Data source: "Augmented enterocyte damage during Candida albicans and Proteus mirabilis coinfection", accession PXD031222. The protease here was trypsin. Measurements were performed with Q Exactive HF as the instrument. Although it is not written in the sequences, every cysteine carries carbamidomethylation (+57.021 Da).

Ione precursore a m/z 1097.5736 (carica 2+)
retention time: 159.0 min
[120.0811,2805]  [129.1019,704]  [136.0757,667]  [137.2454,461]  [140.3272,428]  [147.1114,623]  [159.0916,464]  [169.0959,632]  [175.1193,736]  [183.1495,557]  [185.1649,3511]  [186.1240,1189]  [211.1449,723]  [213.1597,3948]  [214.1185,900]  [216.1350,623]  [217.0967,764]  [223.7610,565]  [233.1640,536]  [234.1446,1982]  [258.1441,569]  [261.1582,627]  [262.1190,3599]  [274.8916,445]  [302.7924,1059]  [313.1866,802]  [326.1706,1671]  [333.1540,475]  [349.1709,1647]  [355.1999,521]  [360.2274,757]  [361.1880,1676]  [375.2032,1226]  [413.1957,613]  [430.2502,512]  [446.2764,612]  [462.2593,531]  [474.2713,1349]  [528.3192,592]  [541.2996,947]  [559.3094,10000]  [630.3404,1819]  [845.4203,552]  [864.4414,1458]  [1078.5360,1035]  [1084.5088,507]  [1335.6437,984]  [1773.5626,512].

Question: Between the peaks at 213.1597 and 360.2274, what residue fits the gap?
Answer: Gap of 147.0677 observed, consistent with residue mass 147.0684 for phenylalanine (F).

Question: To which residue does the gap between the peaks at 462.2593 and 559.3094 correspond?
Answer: A residue mass of 97.0528, that of proline (P), matches the observed gap of 97.0501.

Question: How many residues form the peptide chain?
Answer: Peptide length = 22 residues.

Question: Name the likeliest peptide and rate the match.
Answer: {"VIFNVGTGAGSIVDSFAPLDSK": "99%"}

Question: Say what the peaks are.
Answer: 120.0811 is Imm-F, 129.1019 is y1-H2O, 147.1114 is y1, 169.0959 is AP internal, 183.1495 is PL-CO internal, 185.1649 is a2, 186.1240 is NV-CO internal, 211.1449 is PL internal, 213.1597 is b2, 214.1185 is NV internal, 216.1350 is y2-H2O, 233.1640 is IF-CO internal, 234.1446 is y2, 258.1441 is VGT internal, 261.1582 is IF internal, 262.1190 is FN internal, 326.1706 is PLD internal, 349.1709 is y3, 360.2274 is b3, 361.1880 is FNV internal, 375.2032 is IFN internal, 446.2764 is a4, 462.2593 is y4, 474.2713 is b4, 541.2996 is y5-H2O, 559.3094 is y5, 630.3404 is y6, 864.4414 is y8, 1078.5360 is y10